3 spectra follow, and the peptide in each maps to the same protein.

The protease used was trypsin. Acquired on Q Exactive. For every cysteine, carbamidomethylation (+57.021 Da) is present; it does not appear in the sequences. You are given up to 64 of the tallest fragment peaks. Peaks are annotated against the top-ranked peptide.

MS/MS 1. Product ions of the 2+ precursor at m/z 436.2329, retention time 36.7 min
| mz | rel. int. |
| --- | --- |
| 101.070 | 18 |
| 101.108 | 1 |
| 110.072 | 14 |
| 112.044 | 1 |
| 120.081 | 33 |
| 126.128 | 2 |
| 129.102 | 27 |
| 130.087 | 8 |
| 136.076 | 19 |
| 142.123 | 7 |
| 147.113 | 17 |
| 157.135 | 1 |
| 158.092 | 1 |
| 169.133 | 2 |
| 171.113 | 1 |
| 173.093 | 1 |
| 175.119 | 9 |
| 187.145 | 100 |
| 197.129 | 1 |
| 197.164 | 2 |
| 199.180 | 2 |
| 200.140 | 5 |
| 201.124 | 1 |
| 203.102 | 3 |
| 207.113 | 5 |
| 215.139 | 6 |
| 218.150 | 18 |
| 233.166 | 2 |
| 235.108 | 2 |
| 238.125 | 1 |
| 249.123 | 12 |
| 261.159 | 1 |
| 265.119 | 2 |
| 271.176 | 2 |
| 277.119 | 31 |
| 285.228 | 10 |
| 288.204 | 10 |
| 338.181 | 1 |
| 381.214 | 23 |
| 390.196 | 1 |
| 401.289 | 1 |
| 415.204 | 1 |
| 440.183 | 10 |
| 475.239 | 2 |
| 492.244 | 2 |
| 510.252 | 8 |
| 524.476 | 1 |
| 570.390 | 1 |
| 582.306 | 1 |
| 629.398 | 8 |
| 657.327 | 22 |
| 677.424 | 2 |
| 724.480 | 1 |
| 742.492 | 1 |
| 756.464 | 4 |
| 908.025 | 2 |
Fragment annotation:
147.113	y1 +K
218.150	y2 +A
381.214	y3 +Y
510.252	y4 +E
657.327	y5 +F
215.139	b2 +TL
129.102	y1-H2O
130.087	y1-NH3
200.140	y2-H2O
201.124	y2-NH3
492.244	y4-H2O
197.129	b2-H2O
187.145	a2
207.113	int(YA-CO)
233.166	int(LF-CO)
235.108	int(YA)
249.123	int(FE-CO)
261.159	int(LF)
277.119	int(FE)
440.183	int(FEY)
101.108	imm. K
120.081	imm. F
136.076	imm. Y
Top hit: TLFEYAK, probability 0.99

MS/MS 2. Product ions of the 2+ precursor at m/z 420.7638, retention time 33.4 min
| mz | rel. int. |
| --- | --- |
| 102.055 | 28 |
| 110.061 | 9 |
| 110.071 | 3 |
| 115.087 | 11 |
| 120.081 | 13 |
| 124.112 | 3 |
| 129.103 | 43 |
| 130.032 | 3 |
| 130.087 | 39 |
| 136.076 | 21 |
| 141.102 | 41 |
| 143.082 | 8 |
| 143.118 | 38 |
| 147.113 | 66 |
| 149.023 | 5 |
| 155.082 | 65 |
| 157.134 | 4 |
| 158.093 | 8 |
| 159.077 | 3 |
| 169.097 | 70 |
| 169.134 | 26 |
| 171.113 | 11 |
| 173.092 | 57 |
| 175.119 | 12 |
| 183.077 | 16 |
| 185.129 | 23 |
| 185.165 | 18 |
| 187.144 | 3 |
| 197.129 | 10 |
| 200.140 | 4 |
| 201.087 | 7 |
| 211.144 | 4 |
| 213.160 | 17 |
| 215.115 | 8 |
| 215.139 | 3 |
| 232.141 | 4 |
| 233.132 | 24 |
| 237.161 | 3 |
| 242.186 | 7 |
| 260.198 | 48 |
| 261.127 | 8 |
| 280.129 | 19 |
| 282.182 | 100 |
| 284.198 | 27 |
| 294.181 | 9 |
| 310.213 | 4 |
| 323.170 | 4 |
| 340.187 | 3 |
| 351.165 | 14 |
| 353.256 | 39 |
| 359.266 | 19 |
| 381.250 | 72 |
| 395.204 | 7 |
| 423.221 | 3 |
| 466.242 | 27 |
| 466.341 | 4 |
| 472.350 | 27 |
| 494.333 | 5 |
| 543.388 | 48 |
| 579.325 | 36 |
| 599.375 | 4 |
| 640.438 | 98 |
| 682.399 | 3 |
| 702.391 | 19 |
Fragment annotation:
147.113	y1 +K
260.198	y2 +I
359.266	y3 +V
472.350	y4 +L
543.388	y5 +A
640.438	y6 +P
201.087	b2 +EA
129.103	y1-H2O
130.087	y1-NH3
242.186	y2-H2O
183.077	b2-H2O
280.129	b3-H2O
351.165	b4-H2O
102.055	a1
173.092	a2
282.182	int(PAL)
284.198	int(ALV)
381.250	int(PALV)
494.333	int(PALVI)
Top hit: EAPALVIK, probability 0.99

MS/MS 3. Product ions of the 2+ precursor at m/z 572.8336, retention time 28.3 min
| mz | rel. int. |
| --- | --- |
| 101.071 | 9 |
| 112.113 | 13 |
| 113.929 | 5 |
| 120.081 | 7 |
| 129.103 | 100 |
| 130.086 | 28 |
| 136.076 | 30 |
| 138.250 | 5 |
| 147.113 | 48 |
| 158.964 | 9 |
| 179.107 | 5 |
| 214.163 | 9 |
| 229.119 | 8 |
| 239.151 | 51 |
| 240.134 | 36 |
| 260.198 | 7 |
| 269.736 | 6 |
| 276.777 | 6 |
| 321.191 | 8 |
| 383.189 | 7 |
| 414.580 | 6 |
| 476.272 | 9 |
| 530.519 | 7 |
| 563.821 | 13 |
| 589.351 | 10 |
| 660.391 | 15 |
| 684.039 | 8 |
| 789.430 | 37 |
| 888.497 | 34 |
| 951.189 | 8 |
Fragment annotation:
147.113	y1 +K
260.198	y2 +I
476.272	y4 +ES
589.351	y5 +I
660.391	y6 +A
789.430	y7 +E
888.497	y8 +V
129.103	y1-H2O
130.086	y1-NH3
239.151	b2-H2O
240.134	b2-NH3
101.071	a1
563.821	precursor-H2O^2
229.119	int(VE)
Top hit: QKVEAIESIK, probability 0.99

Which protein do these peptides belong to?
Large ribosomal subunit protein uL10 (rplJ, S5ZK46, Treponema pedis).

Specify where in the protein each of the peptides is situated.
QKVEAIESIK (11-20), TLFEYAK (99-105), EAPALVIK (106-113).

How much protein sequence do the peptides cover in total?
covered=25; length=174 residues; coverage=14%